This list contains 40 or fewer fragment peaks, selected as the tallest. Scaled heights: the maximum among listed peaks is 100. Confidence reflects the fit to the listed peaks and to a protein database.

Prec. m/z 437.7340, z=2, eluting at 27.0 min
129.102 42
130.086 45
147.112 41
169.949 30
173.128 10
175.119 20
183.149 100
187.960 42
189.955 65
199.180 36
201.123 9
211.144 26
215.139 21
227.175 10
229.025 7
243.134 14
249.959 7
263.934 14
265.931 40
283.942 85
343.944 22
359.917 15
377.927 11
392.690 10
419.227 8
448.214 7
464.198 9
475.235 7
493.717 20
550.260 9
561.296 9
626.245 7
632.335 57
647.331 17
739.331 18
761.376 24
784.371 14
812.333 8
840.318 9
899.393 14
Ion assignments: y1 (175.119), a2 (215.139), b2 (243.134), y4 (448.214), y5 (561.296), y6 (632.335), y7 (761.376)
Candidate peptides:
- IEAIEGSR [99%]
Mods: none
Elemental formula: C36H63N11O14
Calculated monoisotopic mass: 873.4556 Da
From protein: Ubiquitin carboxyl-terminal hydrolase 11 (USP11, P51784)
Protein positions: 578-585
Measured neutral mass: 873.453 Da
Residues the ladder does not order: E5-S7

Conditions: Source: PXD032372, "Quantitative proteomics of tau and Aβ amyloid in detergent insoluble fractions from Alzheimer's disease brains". The biological source of the sample is Homo sapiens. Sample conditions: material: frontal cortex; clinical group: Alzheimer's disease. Digested with trypsin. The peptide ions were fragmented by HCD; the mass spectrometer was Orbitrap Eclipse.